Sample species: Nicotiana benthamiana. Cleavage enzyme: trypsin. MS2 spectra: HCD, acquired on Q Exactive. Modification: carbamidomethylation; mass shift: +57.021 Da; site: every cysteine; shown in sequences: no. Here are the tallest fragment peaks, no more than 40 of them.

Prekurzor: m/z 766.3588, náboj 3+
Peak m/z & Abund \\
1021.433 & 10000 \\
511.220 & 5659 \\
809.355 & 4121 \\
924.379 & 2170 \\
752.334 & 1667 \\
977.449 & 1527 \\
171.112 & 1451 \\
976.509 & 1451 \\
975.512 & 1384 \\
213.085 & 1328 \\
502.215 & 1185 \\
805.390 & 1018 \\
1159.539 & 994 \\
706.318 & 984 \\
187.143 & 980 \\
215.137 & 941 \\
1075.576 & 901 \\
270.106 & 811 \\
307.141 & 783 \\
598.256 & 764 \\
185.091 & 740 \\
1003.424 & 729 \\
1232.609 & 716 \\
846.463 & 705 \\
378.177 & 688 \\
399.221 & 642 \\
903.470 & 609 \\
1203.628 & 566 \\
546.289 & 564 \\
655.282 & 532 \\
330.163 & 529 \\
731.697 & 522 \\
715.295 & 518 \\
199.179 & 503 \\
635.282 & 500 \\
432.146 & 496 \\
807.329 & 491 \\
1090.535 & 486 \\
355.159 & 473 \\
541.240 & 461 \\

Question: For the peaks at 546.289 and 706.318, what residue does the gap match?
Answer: That is a gap of 160.029, so it matches cysteine (C) with carbamidomethylation (residue mass 160.031).

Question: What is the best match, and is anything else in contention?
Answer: AVLDFCVGDLSVPDGPGGYACK (99%)

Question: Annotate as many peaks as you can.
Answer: 171.112 = b2+, 185.091 = int. PD-CO, 213.085 = int. PD, 270.106 = int. PDG, 307.141 = y2+, 378.177 = y3+, 399.221 = b4+, 502.215 = y10-H2O++, 511.220 = y10++, 541.240 = y4+, 546.289 = b5+, 598.256 = y5+, 655.282 = y6+, 706.318 = b6+, 752.334 = y7+, 805.390 = b7+, 809.355 = y8+, 924.379 = y9+, 1003.424 = y10-H2O+, 1021.433 = y10+, 1159.539 = b11-H2O+

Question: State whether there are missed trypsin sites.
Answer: None were missed.

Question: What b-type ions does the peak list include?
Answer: b2, b4, b5, b6 and b7.

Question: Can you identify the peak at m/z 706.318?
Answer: The peak at m/z 706.318 belongs to b6+, i.e. the first 6 residues (AVLDFC), charge 1+.